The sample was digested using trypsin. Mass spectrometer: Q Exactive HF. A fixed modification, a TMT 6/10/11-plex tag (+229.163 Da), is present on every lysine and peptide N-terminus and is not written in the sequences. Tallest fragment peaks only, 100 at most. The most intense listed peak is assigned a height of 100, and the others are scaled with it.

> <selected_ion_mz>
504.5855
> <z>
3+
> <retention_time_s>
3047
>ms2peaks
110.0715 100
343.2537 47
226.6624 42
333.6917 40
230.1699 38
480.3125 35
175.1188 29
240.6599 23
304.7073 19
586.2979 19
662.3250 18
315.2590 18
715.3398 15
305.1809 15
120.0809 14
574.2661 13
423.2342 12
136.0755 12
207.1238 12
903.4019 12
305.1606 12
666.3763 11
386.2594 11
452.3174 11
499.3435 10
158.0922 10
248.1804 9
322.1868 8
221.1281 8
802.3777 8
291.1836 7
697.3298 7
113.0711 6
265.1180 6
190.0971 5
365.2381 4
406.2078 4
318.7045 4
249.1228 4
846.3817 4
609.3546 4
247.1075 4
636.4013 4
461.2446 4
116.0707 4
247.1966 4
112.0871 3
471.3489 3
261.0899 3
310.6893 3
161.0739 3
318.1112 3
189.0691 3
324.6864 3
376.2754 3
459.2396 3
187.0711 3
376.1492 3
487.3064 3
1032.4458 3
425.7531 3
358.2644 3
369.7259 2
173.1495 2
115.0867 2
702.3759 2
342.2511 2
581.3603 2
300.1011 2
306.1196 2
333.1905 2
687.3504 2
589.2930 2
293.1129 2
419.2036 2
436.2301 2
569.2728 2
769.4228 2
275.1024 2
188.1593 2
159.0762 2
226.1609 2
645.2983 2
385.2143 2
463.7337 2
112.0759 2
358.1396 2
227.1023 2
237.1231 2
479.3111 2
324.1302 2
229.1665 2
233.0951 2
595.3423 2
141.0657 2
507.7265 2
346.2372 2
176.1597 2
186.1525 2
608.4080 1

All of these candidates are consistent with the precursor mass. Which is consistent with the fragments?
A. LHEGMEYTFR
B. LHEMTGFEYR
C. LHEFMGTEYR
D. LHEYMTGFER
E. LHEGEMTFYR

Choose A, LHEGMEYTFR.

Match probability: 99%
Peak assignments:
110.0715 → immonium H
343.2537 → b1
333.6917 → b4(2+)
230.1699 → intact tag
480.3125 → b2
175.1188 → y1
240.6599 → b2(2+)
586.2979 → y4
315.2590 → a1
715.3398 → y5
305.1809 → b3(2+)
120.0809 → immonium F
423.2342 → y3
136.0755 → immonium Y
903.4019 → y7
305.1606 → y2-NH3
666.3763 → b4
452.3174 → a2
158.0922 → y1-NH3
322.1868 → y2
221.1281 → internal TF-CO
697.3298 → y5-H2O
265.1180 → internal YT
406.2078 → y3-NH3
249.1228 → internal TF
846.3817 → y6
609.3546 → b3
247.1075 → internal YT-H2O
112.0871 → immonium R-NH3
261.0899 → internal ME
161.0739 → internal GM-CO
318.1112 → internal EGM
189.0691 → internal GM
324.6864 → b4-H2O(2+)
187.0711 → internal EG
1032.4458 → y8
581.3603 → a3
300.1011 → internal EGM-H2O
306.1196 → internal HEG-H2O
293.1129 → internal EY
569.2728 → y4-NH3
275.1024 → internal EY-H2O
159.0762 → internal EG-CO
463.7337 → b6(2+)
237.1231 → internal YT-CO
324.1302 → internal HEG
233.0951 → internal ME-CO